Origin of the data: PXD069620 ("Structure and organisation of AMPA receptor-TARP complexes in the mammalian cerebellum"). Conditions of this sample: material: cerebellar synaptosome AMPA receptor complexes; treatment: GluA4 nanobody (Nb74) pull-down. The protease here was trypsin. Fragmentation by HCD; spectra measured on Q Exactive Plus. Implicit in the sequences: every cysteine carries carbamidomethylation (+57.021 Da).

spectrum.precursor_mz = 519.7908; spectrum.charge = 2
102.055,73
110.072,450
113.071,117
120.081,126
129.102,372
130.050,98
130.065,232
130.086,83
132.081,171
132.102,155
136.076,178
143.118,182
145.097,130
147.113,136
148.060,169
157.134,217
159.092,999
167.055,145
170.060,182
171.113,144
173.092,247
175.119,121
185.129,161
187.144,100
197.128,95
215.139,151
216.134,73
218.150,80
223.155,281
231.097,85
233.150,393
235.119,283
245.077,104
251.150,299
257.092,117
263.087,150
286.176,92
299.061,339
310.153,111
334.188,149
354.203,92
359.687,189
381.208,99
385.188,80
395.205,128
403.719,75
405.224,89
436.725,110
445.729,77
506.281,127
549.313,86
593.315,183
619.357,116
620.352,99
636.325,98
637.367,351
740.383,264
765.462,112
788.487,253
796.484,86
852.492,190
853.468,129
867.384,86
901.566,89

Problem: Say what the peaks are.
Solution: H immonium = 110.072, y1 = 132.102, W immonium = 159.092, y2-H2O = 215.139, y2 = 233.150, y3-H2O = 286.176, b5-NH3^2 = 310.153, int. PHV = 334.188, b6-NH3^2 = 359.687, b3-NH3 = 385.188, b7-NH3^2 = 395.205, b7^2 = 403.719, int. PHVA = 405.224, b8-NH3^2 = 445.729, y6-H2O = 619.357, b5 = 636.325, y6 = 637.367, y7 = 765.462, y8 = 852.492

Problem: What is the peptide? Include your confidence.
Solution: WSKPHVATL
Chance of being right: 99%

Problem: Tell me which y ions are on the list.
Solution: y1, y2, y6, y7 and y8.

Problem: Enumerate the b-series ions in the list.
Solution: b5 and b7.

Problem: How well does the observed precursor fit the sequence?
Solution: Calculated m/z: 519.7902; error: +1.2 ppm.